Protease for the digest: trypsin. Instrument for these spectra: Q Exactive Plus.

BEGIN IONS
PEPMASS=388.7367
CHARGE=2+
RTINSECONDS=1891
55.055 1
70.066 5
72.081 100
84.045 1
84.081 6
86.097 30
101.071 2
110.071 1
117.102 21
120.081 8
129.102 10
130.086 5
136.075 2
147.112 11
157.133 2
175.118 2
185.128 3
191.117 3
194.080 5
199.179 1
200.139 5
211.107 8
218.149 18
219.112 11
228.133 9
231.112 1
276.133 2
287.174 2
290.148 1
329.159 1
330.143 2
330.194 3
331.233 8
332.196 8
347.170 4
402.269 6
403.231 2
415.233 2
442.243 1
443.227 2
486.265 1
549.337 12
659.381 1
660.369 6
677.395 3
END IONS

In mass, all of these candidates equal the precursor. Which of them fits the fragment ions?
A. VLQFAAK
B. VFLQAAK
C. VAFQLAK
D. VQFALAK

Choice D (VQFALAK).

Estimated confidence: confident
Matched peaks:
72.081,V immonium
86.097,L/I immonium
218.149,y2
549.337,y5
147.112,y1
219.112,internal FA
129.102,y1-H2O
228.133,b2
211.107,b2-NH3
120.081,F immonium
332.196,internal FAL
331.233,y3
84.081,K-NH3 immonium
402.269,y4
660.369,y6-NH3
200.139,a2
130.086,y1-NH3
347.170,internal QFA
677.395,y6
185.128,internal AL
191.117,internal FA-CO
157.133,internal AL-CO
101.071,Q immonium
276.133,internal QF
403.231,internal FALA
84.045,Q-NH3 immonium